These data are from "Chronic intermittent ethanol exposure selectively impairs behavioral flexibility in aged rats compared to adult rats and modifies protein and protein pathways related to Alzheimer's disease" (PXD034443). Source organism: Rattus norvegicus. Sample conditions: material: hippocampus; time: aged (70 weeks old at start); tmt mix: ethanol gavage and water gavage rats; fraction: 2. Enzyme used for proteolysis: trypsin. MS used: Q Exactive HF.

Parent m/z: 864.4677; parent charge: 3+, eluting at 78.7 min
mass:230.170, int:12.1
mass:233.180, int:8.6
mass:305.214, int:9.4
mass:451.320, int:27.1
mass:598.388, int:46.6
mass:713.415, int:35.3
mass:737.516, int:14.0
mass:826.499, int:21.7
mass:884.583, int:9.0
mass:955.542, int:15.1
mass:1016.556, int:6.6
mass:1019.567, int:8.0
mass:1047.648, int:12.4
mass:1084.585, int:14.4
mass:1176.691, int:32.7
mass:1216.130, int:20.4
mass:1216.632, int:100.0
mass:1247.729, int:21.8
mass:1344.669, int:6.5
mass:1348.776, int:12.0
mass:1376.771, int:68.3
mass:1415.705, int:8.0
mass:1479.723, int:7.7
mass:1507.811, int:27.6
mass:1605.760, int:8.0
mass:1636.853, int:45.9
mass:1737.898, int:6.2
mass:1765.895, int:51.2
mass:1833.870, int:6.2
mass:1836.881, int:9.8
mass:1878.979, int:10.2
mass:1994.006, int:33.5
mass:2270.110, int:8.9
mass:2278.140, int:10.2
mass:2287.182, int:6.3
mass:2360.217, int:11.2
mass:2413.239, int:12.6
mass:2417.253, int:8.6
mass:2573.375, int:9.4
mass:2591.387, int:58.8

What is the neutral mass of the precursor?
First m/z − 1.00728, then × 3: 2590.381 Da.

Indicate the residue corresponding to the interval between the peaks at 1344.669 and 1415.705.
The gap is 71.036, which matches alanine (A), residue mass 71.037.

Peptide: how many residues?
Length: 13 residues.

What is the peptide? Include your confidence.
[TMTpro]-K[TMTpro]FYEAEMEELDFK[TMTpro] 99%

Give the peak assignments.
305.214  cleaved tag
451.320  y1
598.388  y2
713.415  y3
737.516  b1
826.499  y4
884.583  b2
955.542  y5
1047.648  b3
1084.585  y6
1176.691  b4
1247.729  b5
1344.669  y8
1348.776  a6
1376.771  b6
1415.705  y9
1507.811  b7
1636.853  b8
1737.898  a9
1765.895  b9
1836.881  y12-H2O
1878.979  b10
1994.006  b11
2591.387  precursor

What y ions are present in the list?
y1, y2, y3, y4, y5, y6, y8 and y9.

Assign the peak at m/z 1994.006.
Identity of m/z 1994.006: b11 - the first 11 residues (KFYEAEMEELD), charge 1+.

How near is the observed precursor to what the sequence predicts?
The calculated value is m/z 864.4676, and the resulting error is +0.1 ppm.